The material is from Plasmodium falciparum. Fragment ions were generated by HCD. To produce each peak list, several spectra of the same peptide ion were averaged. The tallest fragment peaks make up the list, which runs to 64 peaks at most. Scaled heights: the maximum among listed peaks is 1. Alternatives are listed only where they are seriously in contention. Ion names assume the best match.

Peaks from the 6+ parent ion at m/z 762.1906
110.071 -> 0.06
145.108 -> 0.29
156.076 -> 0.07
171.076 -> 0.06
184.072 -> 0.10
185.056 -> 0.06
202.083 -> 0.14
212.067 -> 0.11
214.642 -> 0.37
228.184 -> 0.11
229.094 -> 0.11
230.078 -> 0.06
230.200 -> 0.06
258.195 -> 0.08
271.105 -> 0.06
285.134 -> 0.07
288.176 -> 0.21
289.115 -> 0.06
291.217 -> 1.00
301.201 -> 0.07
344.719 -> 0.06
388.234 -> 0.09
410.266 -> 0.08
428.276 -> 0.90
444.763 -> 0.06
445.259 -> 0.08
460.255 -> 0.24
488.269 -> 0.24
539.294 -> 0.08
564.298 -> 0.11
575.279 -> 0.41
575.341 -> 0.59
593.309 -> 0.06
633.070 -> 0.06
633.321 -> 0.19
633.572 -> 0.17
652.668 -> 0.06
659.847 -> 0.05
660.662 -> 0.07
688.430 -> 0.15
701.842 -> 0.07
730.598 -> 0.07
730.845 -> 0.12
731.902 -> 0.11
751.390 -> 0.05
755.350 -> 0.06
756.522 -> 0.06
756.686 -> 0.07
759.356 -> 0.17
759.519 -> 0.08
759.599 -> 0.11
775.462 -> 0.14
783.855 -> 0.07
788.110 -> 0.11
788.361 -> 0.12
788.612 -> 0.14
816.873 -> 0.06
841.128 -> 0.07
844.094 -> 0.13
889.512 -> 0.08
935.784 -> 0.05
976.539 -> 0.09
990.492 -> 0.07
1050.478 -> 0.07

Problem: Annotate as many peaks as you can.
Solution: {"y1": 291.217, "y2": 428.276, "y3": 575.341, "b4": 575.279, "y2++": 214.642, "tag ion": 145.108, "b9+++": 488.269, "b3": 460.255, "y3++": 288.176, "precursor-NH3^6": 759.356, "y4": 688.430, "int(NS)": 202.083, "y5": 775.462, "b17+++": 844.094, "int(NN)": 229.094, "b9++": 731.902, "b11+++": 564.298, "int(NS-H2O)": 184.072, "y5++": 388.234, "y7": 976.539, "b1": 258.195, "y6": 889.512, "y8++": 539.294, "y6++": 445.259, "precursor-NH3^6 M+1": 759.519, "y2-H2O": 410.266, "b22+++": 1050.478, "b14+++": 660.662, "b14++": 990.492, "y11-NH3++": 701.842, "int(FH)": 285.134, "int(DN)": 230.078, "imm. H": 110.071, "b12+++": 593.309, "a1": 230.200, "y13-NH3++": 816.873, "int(NSS-H2O)": 271.105, "y4++": 344.719, "int(NSS)": 289.115, "b15+++": 751.390}

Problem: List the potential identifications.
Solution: (+144.10)-ISDDNK(+144.10)NK(+144.10)DNNSSDK(+144.10)YDC(+57.02)NDDDNNNTSNSLFHK(+144.10)
Conf.: high, 99%
Next best: n/a

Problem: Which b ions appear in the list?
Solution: b1, b3, b4, b9, b11, b12, b14, b15, b17 and b22.

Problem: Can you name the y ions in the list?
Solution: y1, y2, y3, y4, y5, y6, y7 and y8.